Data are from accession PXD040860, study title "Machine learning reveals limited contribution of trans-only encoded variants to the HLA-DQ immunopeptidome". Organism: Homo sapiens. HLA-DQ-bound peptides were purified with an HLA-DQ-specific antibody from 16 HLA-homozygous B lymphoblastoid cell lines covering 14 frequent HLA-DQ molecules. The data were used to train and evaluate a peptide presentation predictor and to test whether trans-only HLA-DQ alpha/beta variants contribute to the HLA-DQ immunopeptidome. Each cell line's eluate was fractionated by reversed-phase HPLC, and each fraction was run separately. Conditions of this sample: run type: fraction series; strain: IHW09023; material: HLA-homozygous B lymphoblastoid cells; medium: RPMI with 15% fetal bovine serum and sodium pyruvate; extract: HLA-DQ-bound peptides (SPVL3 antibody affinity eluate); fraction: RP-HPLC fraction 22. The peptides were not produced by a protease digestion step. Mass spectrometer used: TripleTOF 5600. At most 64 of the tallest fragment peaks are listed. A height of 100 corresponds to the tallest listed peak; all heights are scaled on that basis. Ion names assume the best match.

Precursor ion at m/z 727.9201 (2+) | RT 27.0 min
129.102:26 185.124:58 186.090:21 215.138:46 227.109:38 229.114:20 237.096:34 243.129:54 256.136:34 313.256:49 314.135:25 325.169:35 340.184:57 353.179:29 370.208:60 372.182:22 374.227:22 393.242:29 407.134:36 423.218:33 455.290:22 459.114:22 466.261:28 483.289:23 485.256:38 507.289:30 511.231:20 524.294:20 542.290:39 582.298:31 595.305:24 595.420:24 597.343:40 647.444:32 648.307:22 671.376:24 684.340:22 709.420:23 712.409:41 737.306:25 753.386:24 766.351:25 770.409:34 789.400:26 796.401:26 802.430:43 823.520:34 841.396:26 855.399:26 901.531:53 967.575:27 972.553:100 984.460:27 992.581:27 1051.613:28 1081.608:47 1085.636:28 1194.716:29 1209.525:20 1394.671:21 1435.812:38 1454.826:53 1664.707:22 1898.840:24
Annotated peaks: y3 (374.227); y7 (802.430); y8 (901.531); y9 (972.553); y10 (1085.636); b2 (185.124); b4 (370.208); b5 (483.289); b10 (967.575); b11 (1081.608); b12 (1194.716); y2-H2O (243.129); y5-NH3 (542.290); b4-NH3 (353.179); b5-NH3 (466.261); precursor (1454.826)
Best hit: ALANIAVDKANLEI
Conf.: high
PTMs: none
Formula: C64H111N17O21
Theoretical neutral mass: 1453.8140 Da
Mass error: +8.0 ppm
Cleavages seen: 8 of 13
Organism: Homo sapiens
Measured neutral mass: 1453.826 Da